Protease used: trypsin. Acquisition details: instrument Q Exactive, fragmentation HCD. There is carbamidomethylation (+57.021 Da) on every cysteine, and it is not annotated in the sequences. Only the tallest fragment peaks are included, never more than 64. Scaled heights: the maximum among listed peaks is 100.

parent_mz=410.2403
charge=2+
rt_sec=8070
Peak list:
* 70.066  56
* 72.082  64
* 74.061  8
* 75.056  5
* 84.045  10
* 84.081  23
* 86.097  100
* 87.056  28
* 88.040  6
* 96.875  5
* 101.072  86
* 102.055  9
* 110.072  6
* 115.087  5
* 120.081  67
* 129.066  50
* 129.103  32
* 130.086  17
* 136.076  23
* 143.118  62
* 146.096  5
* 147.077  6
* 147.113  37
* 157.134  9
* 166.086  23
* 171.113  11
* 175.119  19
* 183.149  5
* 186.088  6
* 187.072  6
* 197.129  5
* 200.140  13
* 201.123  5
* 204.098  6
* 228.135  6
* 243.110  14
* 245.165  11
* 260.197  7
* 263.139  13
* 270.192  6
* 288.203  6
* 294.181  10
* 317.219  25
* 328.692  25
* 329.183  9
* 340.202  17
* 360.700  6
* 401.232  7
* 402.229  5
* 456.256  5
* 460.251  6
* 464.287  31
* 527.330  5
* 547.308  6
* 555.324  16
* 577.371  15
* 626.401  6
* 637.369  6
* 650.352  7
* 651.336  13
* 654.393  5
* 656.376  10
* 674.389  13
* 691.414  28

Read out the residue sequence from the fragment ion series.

With a charge of 2+, the precursor at m/z 410.2403 amounts to 818.466 Da as a neutral molecule.

y-ion ladder, read starting at the C-terminus, from H2O plus a proton (19.018):
y1 147.113: +128.095 = K
y2 260.197: +113.084 = L/I
y3 317.219: +57.022 = G
y4 464.287: +147.068 = F
y5 577.371: +113.084 = L/I
y6 691.414: +114.043 = N
End of the y ladder to MH+: 128.06 = a gap that may be Q, or A + G (this step gives no order)

Starting from a proton (1.007), the b series reads from the N-terminus:
b? 129.066: +128.059 = a gap that may be Q, or A + G (this step gives no order)
b? 243.110: +114.044 = N

The steps fix {128.059}NLFGLK, where a mass stands for residues that they leave open. I and L are not distinguished.

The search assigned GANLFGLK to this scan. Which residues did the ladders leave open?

Gap 128.059 -> GA (128.059)
Its calculated mass is 818.465 Da, and the precursor gives 818.466.

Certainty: confident
Fragment assignments:
y1: 147.113
y2: 260.197
y3: 317.219
y4: 464.287
y5: 577.371
y6: 691.414
b2: 129.066
b3: 243.110
y1-H2O: 129.103
y1-NH3: 130.086
y6-NH3: 674.389
a2: 101.072
p-H2O++: 401.232
int(GL-CO): 143.118
int(GL): 171.113
int(AN): 186.088
int(NL-CO): 200.140
int(NL): 228.135
immonium K-NH3: 84.081
immonium L/I: 86.097
immonium N: 87.056
immonium F: 120.081